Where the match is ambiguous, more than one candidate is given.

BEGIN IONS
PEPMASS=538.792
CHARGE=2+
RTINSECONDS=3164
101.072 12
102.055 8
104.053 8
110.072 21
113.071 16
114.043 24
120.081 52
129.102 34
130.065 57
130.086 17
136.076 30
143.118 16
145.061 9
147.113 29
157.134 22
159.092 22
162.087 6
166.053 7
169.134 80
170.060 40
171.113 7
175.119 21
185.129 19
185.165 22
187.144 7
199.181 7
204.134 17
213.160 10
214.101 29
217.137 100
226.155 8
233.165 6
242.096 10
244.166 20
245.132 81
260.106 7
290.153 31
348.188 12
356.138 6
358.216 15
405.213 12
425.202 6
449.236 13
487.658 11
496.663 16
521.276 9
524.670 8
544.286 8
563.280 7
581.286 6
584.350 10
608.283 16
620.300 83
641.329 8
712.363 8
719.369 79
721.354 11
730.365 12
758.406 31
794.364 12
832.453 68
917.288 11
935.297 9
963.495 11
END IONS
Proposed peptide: LMIVGNTGSGK
Probability correct: 0.99
Modifications: none | Chemical formula: C45H81N13O15S | Backbone bonds with an ion: 9 of 10 | Protein's organism: Homo sapiens
Peaks accounted for: 104.053: imm. M, 129.102: y1-H2O, 130.086: y1-NH3, 147.113: y1, 204.134: y2, 217.137: a2, 245.132: b2, 348.188: y4, 358.216: b3, 449.236: y5, 563.280: y6, 620.300: y7, 719.369: y8, 832.453: y9, 963.495: y10

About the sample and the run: The specimen is from Homo sapiens. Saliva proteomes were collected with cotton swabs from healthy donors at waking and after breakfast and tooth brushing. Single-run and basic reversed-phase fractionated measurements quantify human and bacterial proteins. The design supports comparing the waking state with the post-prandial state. Experimental condition: material: saliva; clinical group: healthy; fraction: 2. Enzyme used for proteolysis: trypsin. Fragmentation by HCD.